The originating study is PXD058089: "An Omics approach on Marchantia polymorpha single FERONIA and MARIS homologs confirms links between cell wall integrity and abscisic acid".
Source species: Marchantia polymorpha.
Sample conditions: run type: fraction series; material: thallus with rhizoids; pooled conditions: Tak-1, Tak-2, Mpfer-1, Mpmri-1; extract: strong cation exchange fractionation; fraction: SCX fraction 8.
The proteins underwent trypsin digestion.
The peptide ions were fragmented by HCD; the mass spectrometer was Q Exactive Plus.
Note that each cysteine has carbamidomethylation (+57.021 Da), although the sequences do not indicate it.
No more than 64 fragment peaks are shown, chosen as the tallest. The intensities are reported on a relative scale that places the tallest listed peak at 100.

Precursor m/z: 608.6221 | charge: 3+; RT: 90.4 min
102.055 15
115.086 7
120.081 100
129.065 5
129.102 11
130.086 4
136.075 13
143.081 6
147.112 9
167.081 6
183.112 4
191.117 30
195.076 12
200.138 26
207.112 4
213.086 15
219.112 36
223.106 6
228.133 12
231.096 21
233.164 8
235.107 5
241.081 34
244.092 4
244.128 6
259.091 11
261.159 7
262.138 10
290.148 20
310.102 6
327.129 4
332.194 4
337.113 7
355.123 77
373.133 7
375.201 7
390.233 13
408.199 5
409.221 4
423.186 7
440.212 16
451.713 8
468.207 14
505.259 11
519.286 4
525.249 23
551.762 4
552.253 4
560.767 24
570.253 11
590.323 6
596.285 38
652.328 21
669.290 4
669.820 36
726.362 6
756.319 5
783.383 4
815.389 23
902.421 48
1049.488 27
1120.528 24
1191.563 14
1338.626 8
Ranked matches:
#1 EENLFAAFSYFDKDK [confident]
Modified residues: none | Mass error: +1.7 ppm | Bonds covered: 13 of 14 | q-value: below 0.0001 | Measured neutral mass: 1822.844 Da | Residues whose order the peaks leave open: none
Fragment annotation: 147.112 (y1 +K), 262.138 (y2 +D), 390.233 (y3 +K), 505.259 (y4 +D), 652.328 (y5 +F), 815.389 (y6 +Y), 408.199 (y6^2), 902.421 (y7 +S), 451.713 (y7^2), 1049.488 (y8 +F), 525.249 (y8^2), 1120.528 (y9 +A), 560.767 (y9^2), 1191.563 (y10 +A), 596.285 (y10^2), 1338.626 (y11 +F), 669.820 (y11^2), 726.362 (y12^2 +L), 783.383 (y13^2 +N), 259.091 (b2 +EE), 373.133 (b3 +N), 129.102 (y1-18), 130.086 (y1-17), 244.128 (y2-18), 551.762 (y9-18^2), 552.253 (y9-17^2), 241.081 (b2-18), 355.123 (b3-18), 468.207 (b4-18), 102.055 (a1), 231.096 (a2), 115.086 (internal-AA-28), 143.081 (internal-AA), 191.117 (internal-FA-28), 200.138 (internal-NL-28), 207.112 (internal-FS-28), 219.112 (internal-FA), 228.133 (internal-NL), 233.164 (internal-LF-28), 235.107 (internal-FS), 244.092 (internal-EN), 261.159 (internal-LF), 290.148 (internal-FAA), 332.194 (internal-LFA), 375.201 (internal-NLF), 120.081 (Imm-F), 136.075 (Imm-Y)